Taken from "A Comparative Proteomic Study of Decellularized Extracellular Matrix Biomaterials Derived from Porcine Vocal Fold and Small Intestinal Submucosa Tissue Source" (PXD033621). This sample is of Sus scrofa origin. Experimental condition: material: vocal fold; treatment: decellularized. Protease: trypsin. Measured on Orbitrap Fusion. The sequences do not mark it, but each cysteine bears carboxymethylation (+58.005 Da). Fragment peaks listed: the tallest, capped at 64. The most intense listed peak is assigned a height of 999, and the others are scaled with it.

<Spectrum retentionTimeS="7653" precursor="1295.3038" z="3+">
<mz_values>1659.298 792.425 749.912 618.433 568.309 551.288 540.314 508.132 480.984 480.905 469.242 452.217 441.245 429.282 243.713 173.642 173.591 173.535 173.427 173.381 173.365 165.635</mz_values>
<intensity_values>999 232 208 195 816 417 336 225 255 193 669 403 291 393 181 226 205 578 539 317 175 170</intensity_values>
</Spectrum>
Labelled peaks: 429.282 y4, 441.245 a5, 452.217 b5-NH3, 469.242 b5, 540.314 a6, 551.288 b6-NH3, 568.309 b6, 792.425 y7
Possible sequences:
1. NPSGLVPVLENSQGQLIYESAITCEYLDEAYPGKK: low, 60%